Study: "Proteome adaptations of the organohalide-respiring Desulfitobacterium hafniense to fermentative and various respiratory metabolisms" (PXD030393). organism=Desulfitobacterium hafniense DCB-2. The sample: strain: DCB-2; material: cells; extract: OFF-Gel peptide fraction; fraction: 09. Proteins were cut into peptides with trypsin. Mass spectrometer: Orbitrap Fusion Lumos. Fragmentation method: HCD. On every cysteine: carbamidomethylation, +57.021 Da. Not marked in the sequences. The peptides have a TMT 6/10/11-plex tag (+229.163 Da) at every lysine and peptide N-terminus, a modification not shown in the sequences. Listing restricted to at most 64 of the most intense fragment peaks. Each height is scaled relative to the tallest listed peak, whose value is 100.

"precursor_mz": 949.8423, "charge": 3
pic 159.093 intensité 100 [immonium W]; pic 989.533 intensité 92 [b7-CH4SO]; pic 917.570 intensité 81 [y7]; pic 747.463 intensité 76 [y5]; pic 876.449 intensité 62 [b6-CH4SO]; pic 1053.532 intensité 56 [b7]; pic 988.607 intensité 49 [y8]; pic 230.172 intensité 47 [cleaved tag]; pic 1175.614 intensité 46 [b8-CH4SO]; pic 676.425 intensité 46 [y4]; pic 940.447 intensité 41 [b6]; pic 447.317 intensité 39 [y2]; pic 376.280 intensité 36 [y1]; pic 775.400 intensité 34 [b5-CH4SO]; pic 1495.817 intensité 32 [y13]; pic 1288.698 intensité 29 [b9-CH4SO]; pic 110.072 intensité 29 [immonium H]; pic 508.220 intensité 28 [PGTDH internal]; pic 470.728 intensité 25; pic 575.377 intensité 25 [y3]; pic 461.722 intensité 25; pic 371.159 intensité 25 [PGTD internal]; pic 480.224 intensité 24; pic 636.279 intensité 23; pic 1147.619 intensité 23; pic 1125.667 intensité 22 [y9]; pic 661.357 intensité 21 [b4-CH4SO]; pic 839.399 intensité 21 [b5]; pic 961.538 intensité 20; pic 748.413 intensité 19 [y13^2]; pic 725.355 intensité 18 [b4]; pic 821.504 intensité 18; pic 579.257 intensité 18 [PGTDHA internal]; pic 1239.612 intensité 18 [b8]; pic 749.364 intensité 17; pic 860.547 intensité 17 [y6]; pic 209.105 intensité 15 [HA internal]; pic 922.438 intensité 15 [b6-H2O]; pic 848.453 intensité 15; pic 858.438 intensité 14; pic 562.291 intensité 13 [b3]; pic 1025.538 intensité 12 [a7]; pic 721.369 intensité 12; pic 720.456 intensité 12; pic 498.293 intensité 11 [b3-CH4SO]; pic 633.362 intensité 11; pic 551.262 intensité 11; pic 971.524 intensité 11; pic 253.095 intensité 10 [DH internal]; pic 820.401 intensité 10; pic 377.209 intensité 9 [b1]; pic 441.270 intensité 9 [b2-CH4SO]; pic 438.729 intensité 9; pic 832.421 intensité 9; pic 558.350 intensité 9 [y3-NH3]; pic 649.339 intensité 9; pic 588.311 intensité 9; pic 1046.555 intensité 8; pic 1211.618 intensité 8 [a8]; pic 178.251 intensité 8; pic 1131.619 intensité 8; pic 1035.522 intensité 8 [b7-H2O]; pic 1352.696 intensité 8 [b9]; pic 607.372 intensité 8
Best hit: M[+15.9949]QGYNTLWLPGTDHAGIATQAK - 0.99
Modifications: oxidation on M1
Share of listed intensity explained: 79%
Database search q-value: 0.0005
Species: Desulfitobacterium hafniense